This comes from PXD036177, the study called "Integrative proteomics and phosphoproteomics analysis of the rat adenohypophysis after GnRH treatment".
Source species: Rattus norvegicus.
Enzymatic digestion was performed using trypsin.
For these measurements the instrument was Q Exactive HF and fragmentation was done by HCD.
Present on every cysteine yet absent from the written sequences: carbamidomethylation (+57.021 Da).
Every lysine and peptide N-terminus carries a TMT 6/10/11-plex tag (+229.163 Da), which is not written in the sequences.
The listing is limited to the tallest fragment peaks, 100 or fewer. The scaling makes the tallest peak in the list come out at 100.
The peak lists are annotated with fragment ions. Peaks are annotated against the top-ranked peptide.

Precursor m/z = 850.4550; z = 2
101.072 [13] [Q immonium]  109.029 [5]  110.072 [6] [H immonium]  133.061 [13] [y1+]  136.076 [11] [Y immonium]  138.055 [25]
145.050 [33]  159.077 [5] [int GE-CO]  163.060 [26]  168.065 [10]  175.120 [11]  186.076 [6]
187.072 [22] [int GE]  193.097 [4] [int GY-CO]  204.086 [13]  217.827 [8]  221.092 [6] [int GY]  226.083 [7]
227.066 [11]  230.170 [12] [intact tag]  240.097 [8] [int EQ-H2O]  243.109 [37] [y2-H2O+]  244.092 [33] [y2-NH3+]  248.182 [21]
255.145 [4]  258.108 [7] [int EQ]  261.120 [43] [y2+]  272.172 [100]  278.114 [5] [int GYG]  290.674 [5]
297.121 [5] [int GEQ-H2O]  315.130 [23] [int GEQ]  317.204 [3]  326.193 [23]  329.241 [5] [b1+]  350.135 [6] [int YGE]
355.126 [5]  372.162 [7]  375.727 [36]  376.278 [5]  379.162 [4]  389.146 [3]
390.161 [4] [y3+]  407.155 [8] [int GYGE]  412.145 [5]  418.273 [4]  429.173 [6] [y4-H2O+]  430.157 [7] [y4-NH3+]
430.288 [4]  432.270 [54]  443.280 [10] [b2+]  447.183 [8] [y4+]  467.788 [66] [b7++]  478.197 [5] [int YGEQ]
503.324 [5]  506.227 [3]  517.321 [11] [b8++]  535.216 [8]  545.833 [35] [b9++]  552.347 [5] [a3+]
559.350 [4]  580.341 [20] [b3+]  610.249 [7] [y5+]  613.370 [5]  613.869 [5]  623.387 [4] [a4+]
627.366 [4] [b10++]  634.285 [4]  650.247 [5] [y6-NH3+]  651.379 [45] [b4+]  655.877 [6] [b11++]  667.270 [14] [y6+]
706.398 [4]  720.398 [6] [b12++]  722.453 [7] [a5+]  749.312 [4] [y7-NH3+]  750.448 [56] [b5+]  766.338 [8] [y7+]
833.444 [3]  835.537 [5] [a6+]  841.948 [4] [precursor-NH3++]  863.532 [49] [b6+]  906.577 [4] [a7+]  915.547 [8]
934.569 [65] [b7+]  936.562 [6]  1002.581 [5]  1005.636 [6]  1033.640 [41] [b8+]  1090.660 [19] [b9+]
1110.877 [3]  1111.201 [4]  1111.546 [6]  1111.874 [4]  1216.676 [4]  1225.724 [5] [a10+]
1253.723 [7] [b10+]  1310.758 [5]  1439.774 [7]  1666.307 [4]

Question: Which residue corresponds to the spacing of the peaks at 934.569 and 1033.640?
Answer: The gap amounts to 99.071; the matching residue is valine (V) at residue mass 99.068.

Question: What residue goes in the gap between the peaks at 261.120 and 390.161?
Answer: The peaks are 129.041 apart, matching glutamate (E) with residue mass 129.043.

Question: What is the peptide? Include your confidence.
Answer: VNHAVLAVGYGEQN
Probability: 0.99

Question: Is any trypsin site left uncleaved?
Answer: No site was missed.

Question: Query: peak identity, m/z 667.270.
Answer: The peak at m/z 667.270 is the ion y6+, which here means the last 6 residues (GYGEQN), charge 1+.

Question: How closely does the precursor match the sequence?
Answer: Expected m/z 850.4519; deviation +3.7 ppm.